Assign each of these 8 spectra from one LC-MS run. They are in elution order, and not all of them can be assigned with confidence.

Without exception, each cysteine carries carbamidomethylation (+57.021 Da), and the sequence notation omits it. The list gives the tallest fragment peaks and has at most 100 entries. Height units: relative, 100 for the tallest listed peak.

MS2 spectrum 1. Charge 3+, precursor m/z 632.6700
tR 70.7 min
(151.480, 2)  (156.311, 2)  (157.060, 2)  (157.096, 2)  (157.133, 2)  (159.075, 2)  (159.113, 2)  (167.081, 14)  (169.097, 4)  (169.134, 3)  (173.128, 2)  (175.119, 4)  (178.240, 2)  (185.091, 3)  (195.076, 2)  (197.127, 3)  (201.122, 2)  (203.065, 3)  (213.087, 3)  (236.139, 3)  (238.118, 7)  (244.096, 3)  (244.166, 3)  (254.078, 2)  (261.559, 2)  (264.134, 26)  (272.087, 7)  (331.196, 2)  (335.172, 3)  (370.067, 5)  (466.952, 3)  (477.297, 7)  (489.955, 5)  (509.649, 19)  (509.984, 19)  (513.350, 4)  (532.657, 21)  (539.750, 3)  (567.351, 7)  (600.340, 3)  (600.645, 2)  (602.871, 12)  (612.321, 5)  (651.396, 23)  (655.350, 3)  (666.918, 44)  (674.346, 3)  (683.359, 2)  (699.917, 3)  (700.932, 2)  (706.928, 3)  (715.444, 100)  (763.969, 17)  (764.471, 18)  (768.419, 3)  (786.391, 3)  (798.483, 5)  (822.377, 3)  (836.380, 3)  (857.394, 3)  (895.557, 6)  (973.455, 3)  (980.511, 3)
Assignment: SDS(+79.97)PPAPLRPWVPLRK (fairly high, 90%)
Molecular formula: C84H135N24O24P
Error: +3.3 ppm
Backbone bonds with an ion: 7 of 15
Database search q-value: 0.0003
Source protein: Striated muscle-specific serine/threonine-protein kinase (Speg, Q62407)
Matched peaks: 169.097 is internal-PA, 169.134 is internal-VP-CO, 197.127 is internal-VP, 203.065 is b2, 272.087 is b3-H3PO4, 370.067 is b3, 509.649 is y13(3+), 509.984 is y13(3+) iso1, 513.350 is y4, 666.918 is y11(2+), 706.928 is y12-NH3(2+), 715.444 is y12(2+), 763.969 is y13(2+), 764.471 is y13(2+) iso1, 798.483 is y6, 895.557 is y7

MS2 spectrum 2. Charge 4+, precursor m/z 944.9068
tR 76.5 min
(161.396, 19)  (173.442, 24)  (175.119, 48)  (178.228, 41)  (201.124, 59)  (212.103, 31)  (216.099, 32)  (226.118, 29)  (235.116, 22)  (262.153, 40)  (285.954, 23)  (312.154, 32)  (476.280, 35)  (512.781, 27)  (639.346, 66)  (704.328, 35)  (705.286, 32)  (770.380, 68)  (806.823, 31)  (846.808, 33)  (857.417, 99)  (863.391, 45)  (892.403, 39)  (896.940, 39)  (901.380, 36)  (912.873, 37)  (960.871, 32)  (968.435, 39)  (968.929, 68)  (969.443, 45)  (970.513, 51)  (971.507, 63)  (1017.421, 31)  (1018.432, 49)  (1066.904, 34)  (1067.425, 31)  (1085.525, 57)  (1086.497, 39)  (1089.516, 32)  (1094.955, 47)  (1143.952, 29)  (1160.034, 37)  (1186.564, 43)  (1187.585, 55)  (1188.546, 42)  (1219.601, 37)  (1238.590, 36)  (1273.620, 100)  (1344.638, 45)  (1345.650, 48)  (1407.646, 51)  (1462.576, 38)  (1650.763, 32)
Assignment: SSSRGSSEAS(+79.97)PSRDAS(+79.97)PGGPGGPGFASTDISMYTLSR (very low, 15%); SSSRGSS(+79.97)EAS(+79.97)PSRDASPGGPGGPGFASTDISMYTLSR (very low, 10%); SSSRGS(+79.97)SEAS(+79.97)PSRDASPGGPGGPGFASTDISMYTLSR (very low, 10%); SSS(+79.97)RGSSEAS(+79.97)PSRDASPGGPGGPGFASTDISMYTLSR (very low, 5%)
Matched peaks under the best match: 175.119 is y1, 212.103 is internal-PGG, 262.153 is y2, 476.280 is y4, 639.346 is y5, 770.380 is y6, 846.808 is b16-NH3(2+), 857.417 is y7, 901.380 is y35(4+), 960.871 is b19(2+), 970.513 is y8, 1017.421 is b22-H3PO4(2+), 1085.525 is y9, 1186.564 is y10, 1273.620 is y11, 1344.638 is y12, 1345.650 is y12 iso1

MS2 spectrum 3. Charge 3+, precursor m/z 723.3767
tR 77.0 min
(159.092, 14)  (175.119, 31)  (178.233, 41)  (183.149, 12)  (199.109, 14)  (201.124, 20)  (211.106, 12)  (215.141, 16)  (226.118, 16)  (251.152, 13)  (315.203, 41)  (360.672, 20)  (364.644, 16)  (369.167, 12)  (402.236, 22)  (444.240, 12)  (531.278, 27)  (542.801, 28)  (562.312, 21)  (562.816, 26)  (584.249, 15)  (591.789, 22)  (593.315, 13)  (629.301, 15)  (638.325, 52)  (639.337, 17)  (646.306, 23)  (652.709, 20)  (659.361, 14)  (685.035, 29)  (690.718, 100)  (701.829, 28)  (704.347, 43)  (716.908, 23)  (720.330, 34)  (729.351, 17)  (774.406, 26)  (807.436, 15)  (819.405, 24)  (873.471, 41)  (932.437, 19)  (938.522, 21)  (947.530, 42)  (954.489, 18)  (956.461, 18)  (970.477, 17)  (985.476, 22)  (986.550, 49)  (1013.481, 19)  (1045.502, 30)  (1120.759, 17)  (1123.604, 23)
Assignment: DSRPLS(+79.97)PVLHLVKDESPAK (fairly high, 85%); DS(+79.97)RPLSPVLHLVKDESPAK (very low, 15%)
Molecular formula: C92H155N26O32P
Error: +2.0 ppm
Backbone bonds with an ion: 11 of 18
Source protein: SEC24 homolog B, COPII coat complex component (Sec24b, Q80ZX0)
Matched peaks under the best match: 201.124 is y2-NH3, 251.152 is internal-LH, 315.203 is y3, 402.236 is y4, 531.278 is y5, 542.801 is b10-H3PO4(2+), 562.312 is y10(2+), 562.816 is y10(2+) iso1, 591.789 is b10(2+), 638.325 is b6-H3PO4, 646.306 is y6, 685.035 is y18(3+), 690.718 is prec-H3PO4(3+), 716.908 is y13(2+), 774.406 is y7, 873.471 is y8, 932.437 is b8, 947.530 is b9-H3PO4, 986.550 is y9, 1045.502 is b9, 1123.604 is y10

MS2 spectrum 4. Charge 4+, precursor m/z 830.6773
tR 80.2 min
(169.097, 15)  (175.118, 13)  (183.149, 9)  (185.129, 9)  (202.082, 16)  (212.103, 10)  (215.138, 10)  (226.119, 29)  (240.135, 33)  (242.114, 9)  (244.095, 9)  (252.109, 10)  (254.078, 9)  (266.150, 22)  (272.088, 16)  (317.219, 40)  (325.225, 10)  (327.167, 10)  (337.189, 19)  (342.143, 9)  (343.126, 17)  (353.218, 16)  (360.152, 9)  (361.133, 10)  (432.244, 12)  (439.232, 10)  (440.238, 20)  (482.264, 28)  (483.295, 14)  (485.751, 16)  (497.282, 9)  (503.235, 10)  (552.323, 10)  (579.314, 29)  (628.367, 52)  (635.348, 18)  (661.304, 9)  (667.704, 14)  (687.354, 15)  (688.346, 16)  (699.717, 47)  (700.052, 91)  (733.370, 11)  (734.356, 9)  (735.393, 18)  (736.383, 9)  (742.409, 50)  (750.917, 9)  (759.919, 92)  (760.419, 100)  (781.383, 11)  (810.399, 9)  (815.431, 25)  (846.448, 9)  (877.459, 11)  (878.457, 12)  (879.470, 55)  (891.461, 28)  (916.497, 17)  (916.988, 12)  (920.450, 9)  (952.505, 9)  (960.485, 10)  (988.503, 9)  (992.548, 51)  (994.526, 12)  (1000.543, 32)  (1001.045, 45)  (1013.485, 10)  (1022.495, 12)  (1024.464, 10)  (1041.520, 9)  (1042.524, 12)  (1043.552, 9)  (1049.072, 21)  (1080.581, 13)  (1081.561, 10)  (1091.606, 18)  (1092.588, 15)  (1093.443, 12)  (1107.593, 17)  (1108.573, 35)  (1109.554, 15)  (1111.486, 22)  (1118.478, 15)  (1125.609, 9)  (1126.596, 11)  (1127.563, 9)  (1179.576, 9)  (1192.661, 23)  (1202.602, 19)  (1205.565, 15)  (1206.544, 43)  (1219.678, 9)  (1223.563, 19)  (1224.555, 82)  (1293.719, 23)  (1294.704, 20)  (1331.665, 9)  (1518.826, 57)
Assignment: NSSAITS(+79.97)PKGSLPPAALEPQTTVIHNPVDGIK (medium, 70%); NSSAIT(+79.97)SPKGSLPPAALEPQTTVIHNPVDGIK (very low, 10%); NSSAITSPKGS(+79.97)LPPAALEPQTTVIHNPVDGIK (very low, 10%)
Source protein: Calcium/calmodulin-dependent protein kinase type II subunit beta (Camk2b, P28652)
Matched peaks under the best match: 202.082 is b2, 240.135 is internal-PAA, 266.150 is internal-PPA, 272.088 is b3-NH3, 317.219 is y3, 327.167 is internal-PQT, 337.189 is internal-PPAA, 342.143 is b4-H2O, 343.126 is b4-NH3, 353.218 is internal-PAAL, 360.152 is b4, 432.244 is y4, 440.238 is y8(2+), 482.264 is internal-PAALE, 483.295 is internal-PKGSL, 579.314 is internal-PPAALE, 628.367 is y6, 699.717 is y20(3+), 700.052 is y20(3+) iso1, 742.409 is y7, 750.917 is y14-H2O(2+), 759.919 is y14(2+), 760.419 is y14(2+) iso1, 815.431 is y15-H2O(2+), 879.470 is y8, 916.497 is y17(2+), 992.548 is y9, 1000.543 is y19(2+), 1001.045 is y19(2+) iso1, 1049.072 is y20(2+), 1192.661 is y11, 1205.565 is b12-H2O, 1206.544 is b12-NH3, 1223.563 is b12, 1293.719 is y12, 1518.826 is y14

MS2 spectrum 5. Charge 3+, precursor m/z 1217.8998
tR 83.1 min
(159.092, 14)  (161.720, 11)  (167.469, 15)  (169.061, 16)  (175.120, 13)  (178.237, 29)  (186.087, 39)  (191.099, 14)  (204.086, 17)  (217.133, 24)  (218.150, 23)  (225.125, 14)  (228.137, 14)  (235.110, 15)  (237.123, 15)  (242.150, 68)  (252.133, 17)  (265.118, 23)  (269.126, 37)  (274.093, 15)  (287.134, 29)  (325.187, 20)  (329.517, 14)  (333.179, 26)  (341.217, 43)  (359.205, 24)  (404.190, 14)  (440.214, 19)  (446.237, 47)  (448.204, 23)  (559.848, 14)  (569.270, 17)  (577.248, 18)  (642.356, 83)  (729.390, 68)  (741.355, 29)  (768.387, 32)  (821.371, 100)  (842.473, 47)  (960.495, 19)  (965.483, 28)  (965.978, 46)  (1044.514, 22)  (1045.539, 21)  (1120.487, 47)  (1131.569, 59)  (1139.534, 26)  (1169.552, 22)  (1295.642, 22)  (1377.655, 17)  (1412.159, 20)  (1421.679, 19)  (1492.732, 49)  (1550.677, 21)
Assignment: SS(+79.97)PGLYTAPVQDSLQPTAVS(+79.97)PTYSSDISPVSPSR (low, 40%); SSPGLYT(+79.97)APVQDSLQPTAVS(+79.97)PTYSSDISPVSPSR (very low, 20%); S(+79.97)SPGLYTAPVQDSLQPTAVS(+79.97)PTYSSDISPVSPSR (very low, 10%); SSPGLYTAPVQDS(+79.97)LQPTAVS(+79.97)PTYSSDISPVSPSR (very low, 5%)
Matched peaks under the best match: 175.120 is y1, 325.187 is internal-PVQ, 359.205 is y3, 440.214 is internal-PVQD, 446.237 is y4, 642.356 is y6, 729.390 is y7, 821.371 is y15-H2O(2+), 842.473 is y8, 965.483 is y19-H3PO4(2+), 965.978 is y19-H3PO4(2+) iso1, 1131.569 is y11, 1169.552 is y22-H2O(2+), 1377.655 is y13-H2O, 1492.732 is y14

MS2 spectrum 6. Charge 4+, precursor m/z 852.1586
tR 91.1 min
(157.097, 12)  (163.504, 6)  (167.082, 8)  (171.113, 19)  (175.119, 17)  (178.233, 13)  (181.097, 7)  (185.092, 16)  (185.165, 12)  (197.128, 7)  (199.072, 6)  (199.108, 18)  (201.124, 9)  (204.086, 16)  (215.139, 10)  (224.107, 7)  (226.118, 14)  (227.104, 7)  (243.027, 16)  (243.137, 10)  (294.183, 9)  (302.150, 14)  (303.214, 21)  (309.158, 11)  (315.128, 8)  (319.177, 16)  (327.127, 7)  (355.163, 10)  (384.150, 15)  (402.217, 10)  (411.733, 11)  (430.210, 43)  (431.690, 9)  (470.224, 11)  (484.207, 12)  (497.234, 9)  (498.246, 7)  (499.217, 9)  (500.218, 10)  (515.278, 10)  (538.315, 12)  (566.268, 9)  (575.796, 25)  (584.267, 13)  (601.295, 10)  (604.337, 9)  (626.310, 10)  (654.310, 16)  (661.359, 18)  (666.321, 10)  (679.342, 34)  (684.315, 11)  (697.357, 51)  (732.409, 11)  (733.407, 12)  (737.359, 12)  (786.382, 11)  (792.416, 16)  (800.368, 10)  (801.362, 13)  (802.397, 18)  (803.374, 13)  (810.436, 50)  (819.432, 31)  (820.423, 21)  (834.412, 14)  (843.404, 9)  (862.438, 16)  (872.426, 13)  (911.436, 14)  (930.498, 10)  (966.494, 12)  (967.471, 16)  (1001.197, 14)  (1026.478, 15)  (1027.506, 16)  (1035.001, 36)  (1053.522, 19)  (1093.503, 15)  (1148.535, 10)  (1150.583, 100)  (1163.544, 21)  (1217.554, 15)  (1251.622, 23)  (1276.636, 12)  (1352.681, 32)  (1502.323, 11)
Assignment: LGGS(+79.97)AESLIPGFQPTQGDAFTTPSFSAGTAEKR (low, 55%); LGGSAES(+79.97)LIPGFQPTQGDAFTTPSFSAGTAEKR (low, 40%)
Source protein: AP2-associated protein kinase 1 (Aak1, Q3UHJ0)
Matched peaks under the best match: 157.097 is internal-PS-CO, 167.082 is internal-PS-H2O, 171.113 is b2, 175.119 is y1, 181.097 is internal-PT-H2O, 185.092 is internal-PS, 199.108 is internal-PT, 201.124 is internal-SL, 226.118 is internal-QP, 302.150 is internal-PGF, 303.214 is y2, 430.210 is internal-PGFQ, 497.234 is b6-H3PO4, 499.217 is internal-PTQGD, 575.796 is y11(2+), 584.267 is b7-H3PO4, 604.337 is y5, 626.310 is y12(2+), 661.359 is y6, 697.357 is b8-H3PO4, 732.409 is y7, 802.397 is y8-NH3, 810.436 is b9-H3PO4, 819.432 is y8, 834.412 is y16-H2O(2+), 843.404 is y16(2+), 966.494 is y9, 1026.478 is y20-NH3(2+), 1035.001 is y20(2+), 1053.522 is y10, 1150.583 is y11, 1163.544 is y22-H2O(2+), 1251.622 is y12, 1352.681 is y13

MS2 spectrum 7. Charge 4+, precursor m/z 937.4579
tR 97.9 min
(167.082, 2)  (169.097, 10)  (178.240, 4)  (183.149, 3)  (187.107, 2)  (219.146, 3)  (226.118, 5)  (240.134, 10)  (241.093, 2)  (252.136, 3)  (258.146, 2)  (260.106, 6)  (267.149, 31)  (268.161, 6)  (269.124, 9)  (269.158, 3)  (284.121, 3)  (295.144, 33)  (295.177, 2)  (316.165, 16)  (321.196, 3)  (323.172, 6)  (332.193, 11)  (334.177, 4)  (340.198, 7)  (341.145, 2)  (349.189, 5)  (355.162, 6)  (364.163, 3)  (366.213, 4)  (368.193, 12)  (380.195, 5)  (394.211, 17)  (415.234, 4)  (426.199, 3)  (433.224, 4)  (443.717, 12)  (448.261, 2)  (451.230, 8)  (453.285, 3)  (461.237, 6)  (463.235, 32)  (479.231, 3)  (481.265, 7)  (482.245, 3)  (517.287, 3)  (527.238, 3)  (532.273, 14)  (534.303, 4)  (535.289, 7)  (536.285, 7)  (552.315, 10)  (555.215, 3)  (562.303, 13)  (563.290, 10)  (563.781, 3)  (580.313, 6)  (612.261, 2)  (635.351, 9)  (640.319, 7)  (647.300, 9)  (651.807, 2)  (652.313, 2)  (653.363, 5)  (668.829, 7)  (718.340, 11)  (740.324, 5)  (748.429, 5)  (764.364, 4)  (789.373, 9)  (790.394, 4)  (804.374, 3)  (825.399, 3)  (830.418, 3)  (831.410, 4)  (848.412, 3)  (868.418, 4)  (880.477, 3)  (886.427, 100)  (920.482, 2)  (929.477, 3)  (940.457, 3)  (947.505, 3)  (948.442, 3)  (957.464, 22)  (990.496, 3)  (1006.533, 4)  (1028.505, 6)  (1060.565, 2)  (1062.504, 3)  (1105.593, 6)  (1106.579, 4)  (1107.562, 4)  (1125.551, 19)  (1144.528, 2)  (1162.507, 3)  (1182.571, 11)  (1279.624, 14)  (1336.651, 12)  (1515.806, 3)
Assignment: FFVSVPGNVLATLNGSVLDS(+79.97)PSEGPGPAAPAADAEGQK (low, 55%); FFVSVPGNVLATLNGS(+79.97)VLDSPSEGPGPAAPAADAEGQK (very low, 25%); FFVSVPGNVLAT(+79.97)LNGSVLDSPSEGPGPAAPAADAEGQK (very low, 15%)
Matched peaks under the best match: 169.097 is internal-PA, 187.107 is internal-VS, 226.118 is internal-GPA, 240.134 is internal-PAA, 252.136 is internal-PGP, 258.146 is y2-NH3, 267.149 is a2, 269.124 is internal-PGN, 295.144 is b2, 316.165 is internal-FVS-H2O, 323.172 is internal-PGPA, 332.193 is y3, 334.177 is internal-FVS, 341.145 is internal-EGPG, 355.162 is internal-PAAD, 366.213 is a3, 368.193 is internal-VPGN, 394.211 is b3, 426.199 is internal-PAADA, 443.717 is y9(2+), 461.237 is y4, 463.235 is b4-H2O, 479.231 is y10(2+), 532.273 is y5, 552.315 is a5, 562.303 is b5-H2O, 580.313 is b5, 640.319 is y14(2+), 647.300 is y6, 668.829 is y15(2+), 718.340 is y7, 789.373 is y8, 825.399 is y18(2+), 830.418 is b8-H2O, 831.410 is b8-NH3, 868.418 is y9-H2O, 886.427 is y9, 929.477 is b9-H2O, 947.505 is b9, 957.464 is y10, 1028.505 is y11, 1125.551 is y12, 1182.571 is y13, 1279.624 is y14, 1336.651 is y15

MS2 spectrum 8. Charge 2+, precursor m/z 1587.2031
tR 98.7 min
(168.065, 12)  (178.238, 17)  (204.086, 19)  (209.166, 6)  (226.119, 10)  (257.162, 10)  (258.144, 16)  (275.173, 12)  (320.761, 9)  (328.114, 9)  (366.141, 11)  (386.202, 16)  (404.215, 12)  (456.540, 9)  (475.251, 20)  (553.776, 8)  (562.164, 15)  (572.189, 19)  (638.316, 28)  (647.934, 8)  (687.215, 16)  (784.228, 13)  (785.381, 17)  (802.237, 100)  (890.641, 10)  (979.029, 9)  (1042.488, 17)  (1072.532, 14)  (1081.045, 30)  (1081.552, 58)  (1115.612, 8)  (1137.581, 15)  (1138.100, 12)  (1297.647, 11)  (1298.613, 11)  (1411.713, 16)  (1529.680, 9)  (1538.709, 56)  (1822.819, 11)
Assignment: (+42.01)-SES(+79.97)EDDDIPQLSSHTLAALQEFYAEQK (low, 60%); (+42.01)-S(+79.97)ESEDDDIPQLSSHTLAALQEFYAEQK (very low, 30%)
Source protein: EEF1A lysine methyltransferase 1 (Eef1akmt1, Q9CY45)
Matched peaks under the best match: 226.119 is internal-PQ, 257.162 is y2-H2O, 258.144 is y2-NH3, 275.173 is y2, 328.114 is b3-H3PO4, 386.202 is y3-H2O, 404.215 is y3, 475.251 is y4, 572.189 is b5-H3PO4, 638.316 is y5, 687.215 is b6-H3PO4, 785.381 is y6, 802.237 is b7-H3PO4, 1042.488 is y8, 1072.532 is y19-NH3(2+), 1081.045 is y19(2+), 1081.552 is y19(2+) iso1, 1137.581 is y20(2+), 1297.647 is y11

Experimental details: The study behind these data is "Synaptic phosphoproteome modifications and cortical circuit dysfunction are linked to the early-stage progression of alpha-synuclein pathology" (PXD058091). Organism: Mus musculus. The sample: strain: C57; material: sensorimotor cortex homogenate; treatment: monomeric alpha-synuclein (control); time: 3 months post-injection; extract: phosphopeptide enrichment (PolyMAC). Enzyme used for proteolysis: trypsin. Instrument = Orbitrap Fusion Lumos; fragmentation = HCD.